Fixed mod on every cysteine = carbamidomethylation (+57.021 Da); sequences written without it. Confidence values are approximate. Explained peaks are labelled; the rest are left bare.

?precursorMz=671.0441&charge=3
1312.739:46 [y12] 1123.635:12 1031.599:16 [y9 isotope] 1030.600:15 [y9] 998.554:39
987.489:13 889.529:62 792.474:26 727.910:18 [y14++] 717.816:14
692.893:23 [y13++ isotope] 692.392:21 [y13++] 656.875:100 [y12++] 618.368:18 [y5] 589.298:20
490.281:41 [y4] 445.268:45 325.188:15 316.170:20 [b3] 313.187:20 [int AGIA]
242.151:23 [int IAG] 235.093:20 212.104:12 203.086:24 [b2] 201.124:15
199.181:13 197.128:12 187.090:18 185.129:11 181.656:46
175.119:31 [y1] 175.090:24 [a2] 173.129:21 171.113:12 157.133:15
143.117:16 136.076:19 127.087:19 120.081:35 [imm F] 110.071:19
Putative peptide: AMIAGIAAPGQGELLKPFAR
Certainty: probable
Lower-ranked matches: none
Modifications: none
Precursor error: +1.0 ppm
Matched intensity: 48%
Protein match: Aminopeptidase N (pepN, L7N655)
Residues: 766-785
Taxon: Mycobacterium tuberculosis
Residues the ladder does not order: A1-M2, A4-I6, P9-Q11, G12-L15, P17-A19

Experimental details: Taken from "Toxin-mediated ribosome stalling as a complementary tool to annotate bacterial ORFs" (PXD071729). The sample was taken from Mycobacterium tuberculosis H37Rv. Enzyme used for proteolysis: trypsin. Instrument = Orbitrap Eclipse.